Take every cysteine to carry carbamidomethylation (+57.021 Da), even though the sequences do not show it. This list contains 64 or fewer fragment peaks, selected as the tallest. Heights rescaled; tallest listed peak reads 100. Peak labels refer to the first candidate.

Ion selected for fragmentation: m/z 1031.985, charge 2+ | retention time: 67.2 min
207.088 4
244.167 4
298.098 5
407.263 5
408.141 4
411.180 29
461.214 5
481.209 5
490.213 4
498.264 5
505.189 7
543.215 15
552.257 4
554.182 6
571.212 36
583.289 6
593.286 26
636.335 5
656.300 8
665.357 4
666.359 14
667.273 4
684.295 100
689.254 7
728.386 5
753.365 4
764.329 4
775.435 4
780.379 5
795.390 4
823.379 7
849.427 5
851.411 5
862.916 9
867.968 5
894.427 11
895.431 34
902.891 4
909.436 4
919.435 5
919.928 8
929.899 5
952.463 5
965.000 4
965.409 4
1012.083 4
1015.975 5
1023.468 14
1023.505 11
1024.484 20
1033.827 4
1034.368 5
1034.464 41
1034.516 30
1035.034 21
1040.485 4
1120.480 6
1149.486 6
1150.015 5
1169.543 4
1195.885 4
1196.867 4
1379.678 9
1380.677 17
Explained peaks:
407.26 → y3 +FLK
665.36 → y5 +EE
780.38 → y6 +D
1040.49 → y8 +PY
1169.54 → y9 +E
1379.68 → y11 +PI
895.43 → y14²⁺ +HCI
411.18 → b3 +CIH
571.21 → b4 +C
684.30 → b5 +I
894.43 → b7 +PI
1023.47 → b8 +E
764.33 → b12²⁺
543.22 → a4
656.30 → a5
408.14 → internal YDE
505.19 → internal EPYD
Peptide candidates:
* CIHCIPIEPYDEEFLK - 99%
Mods: only the fixed ones; Chemical formula: C93H139N21O28S2; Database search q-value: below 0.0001

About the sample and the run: Sample: Adineta vaga. The sample: material: whole animal soluble protein extract. Peptides were produced with trypsin as the protease. Measurements were performed with timsTOF Pro as the instrument.